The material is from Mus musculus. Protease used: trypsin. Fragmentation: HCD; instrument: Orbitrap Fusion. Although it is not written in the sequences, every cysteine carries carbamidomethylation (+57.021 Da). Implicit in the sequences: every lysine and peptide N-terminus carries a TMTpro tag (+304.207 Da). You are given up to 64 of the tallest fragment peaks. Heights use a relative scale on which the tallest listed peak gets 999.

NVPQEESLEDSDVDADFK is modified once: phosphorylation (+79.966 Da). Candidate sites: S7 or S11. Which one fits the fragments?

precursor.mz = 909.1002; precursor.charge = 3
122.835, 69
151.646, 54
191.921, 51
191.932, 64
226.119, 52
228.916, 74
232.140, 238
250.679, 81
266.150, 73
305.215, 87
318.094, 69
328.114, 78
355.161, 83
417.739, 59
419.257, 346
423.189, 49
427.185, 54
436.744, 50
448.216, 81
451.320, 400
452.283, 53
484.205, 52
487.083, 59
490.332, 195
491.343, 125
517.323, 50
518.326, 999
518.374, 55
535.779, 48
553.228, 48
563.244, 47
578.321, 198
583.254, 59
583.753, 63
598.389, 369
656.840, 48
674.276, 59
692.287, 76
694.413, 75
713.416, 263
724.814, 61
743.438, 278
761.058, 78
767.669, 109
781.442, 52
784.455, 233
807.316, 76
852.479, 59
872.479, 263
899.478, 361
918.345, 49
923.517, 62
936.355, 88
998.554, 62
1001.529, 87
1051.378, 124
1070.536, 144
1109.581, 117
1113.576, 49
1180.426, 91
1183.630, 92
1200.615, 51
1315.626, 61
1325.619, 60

Localized to S7: NVPQEES(+79.97)LEDSDVDADFK. The site that agrees with y8 at 1200.615 and y9 at 1315.626 is S7 and not S11.

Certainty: very strong
Labelled peaks:
* 451.320 = y1
* 598.389 = y2
* 713.416 = y3
* 784.455 = y4
* 899.478 = y5
* 998.554 = y6
* 1113.576 = y7
* 1200.615 = y8
* 1315.626 = y9
* 419.257 = b1
* 518.326 = b2
* 743.438 = b4
* 872.479 = b5
* 1001.529 = b6
* 1070.536 = b7-H3PO4
* 1183.630 = b8-H3PO4
* 490.332 = a2
* 226.119 = internal PQ
* 318.094 = internal DSD
* 355.161 = internal PQE
* 484.205 = internal PQEE
* 305.215 = cleaved tag